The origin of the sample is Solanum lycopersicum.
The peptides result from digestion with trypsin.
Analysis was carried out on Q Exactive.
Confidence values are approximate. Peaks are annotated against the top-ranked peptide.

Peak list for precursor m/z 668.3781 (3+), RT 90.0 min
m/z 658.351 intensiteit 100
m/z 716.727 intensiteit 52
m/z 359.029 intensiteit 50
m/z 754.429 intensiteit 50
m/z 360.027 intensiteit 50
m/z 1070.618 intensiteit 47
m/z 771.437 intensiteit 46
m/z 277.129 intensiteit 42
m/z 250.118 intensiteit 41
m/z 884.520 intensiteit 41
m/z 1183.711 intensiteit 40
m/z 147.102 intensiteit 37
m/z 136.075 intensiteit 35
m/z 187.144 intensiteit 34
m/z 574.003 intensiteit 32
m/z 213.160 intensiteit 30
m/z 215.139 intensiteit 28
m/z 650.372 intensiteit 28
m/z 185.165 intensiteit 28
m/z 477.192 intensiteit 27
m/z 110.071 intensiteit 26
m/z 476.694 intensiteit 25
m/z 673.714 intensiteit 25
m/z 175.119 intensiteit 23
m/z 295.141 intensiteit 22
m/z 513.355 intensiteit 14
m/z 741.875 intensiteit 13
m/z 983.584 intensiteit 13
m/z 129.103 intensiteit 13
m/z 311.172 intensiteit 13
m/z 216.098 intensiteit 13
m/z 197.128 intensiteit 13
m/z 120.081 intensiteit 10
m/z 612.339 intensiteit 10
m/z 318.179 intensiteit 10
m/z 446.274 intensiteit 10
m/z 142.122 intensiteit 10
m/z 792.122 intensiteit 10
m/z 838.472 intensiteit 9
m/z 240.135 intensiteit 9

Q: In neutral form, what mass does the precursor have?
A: 2002.112 Da, obtained as 3 × (m/z − 1.00728).

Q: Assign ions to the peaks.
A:
| m/z | ion |
|---|---|
| 658.351 | y(6) |
| 1070.618 | y(10) |
| 771.437 | y(7) |
| 884.520 | y(8) |
| 1183.711 | y(11) |
| 136.075 | imm(Y) |
| 187.144 | a(2) |
| 215.139 | b(2) |
| 983.584 | y(9) |
| 129.103 | y(1)-H2O |
| 311.172 | b(3)-H2O |
| 197.128 | b(2)-H2O |
| 318.179 | y(3) |
| 446.274 | y(4) |

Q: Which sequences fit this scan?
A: ITNYGATVLSVILPDKNGK
P(correct): 99%

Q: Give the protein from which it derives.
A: Aldose 1-epimerase (LOC101249166, A0A3Q7FPQ1), residues 42 to 60.

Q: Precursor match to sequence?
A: The theoretical m/z is 668.3772, which gives an error of +1.3 ppm.

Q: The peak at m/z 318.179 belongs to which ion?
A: It is y(3) at m/z 318.179: the last 3 residues (NGK), charge 1+.